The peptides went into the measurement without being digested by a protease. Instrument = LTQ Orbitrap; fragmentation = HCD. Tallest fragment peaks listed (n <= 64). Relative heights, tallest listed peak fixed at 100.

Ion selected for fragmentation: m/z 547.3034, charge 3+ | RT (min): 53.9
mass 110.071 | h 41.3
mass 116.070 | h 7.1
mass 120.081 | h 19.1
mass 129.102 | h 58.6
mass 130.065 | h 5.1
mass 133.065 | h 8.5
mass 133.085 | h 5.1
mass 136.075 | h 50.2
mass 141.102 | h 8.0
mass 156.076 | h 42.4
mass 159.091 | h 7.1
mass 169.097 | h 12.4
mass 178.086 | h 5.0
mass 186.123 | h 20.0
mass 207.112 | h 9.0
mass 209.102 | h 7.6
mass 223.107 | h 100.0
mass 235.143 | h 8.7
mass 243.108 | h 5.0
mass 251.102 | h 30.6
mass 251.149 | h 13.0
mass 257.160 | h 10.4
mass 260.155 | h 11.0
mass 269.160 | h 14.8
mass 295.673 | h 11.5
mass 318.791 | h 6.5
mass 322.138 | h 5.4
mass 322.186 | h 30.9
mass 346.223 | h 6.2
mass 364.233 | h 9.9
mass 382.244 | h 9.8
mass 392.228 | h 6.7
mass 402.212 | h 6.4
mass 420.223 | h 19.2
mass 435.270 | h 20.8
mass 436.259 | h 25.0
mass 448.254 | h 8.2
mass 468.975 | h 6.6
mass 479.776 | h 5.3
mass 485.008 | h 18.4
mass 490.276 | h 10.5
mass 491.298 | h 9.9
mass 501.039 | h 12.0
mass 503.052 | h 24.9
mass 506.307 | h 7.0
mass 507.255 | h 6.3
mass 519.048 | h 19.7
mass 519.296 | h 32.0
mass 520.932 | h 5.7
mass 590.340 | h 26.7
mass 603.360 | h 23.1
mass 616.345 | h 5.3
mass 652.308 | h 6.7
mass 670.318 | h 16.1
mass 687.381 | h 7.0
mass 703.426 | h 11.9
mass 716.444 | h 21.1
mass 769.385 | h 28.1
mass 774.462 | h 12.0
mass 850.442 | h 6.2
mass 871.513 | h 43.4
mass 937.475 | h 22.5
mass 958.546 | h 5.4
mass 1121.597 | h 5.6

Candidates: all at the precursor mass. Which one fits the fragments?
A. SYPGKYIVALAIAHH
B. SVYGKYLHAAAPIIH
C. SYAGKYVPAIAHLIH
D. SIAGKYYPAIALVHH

The answer is C. Totals of matched b and y ions: 2 for A, 3 for B, 17 for C and 1 for D.

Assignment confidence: very high
Peak identities: {"y1": 156.076, "y2": 269.160, "y3": 382.244, "y4++": 260.155, "y5": 590.340, "y5++": 295.673, "y6": 703.426, "y7": 774.462, "y8": 871.513, "y8++": 436.259, "b2": 251.102, "b3": 322.138, "b5": 507.255, "b6": 670.318, "b7": 769.385, "b9": 937.475, "b11": 1121.597, "y2-H2O": 251.149, "y3-H2O": 364.233, "b6-H2O": 652.308, "a2": 223.107, "int PA-CO": 141.102, "int PA": 169.097, "int GK": 186.123, "int AH": 209.102, "int AGK": 257.160, "int IAH": 322.186, "int YAGK": 420.223, "int IAHL": 435.270, "int GKYV": 448.254, "int PAIAH": 490.276, "int PAIAHL": 603.360, "Imm-H": 110.071, "Imm-Y": 136.075}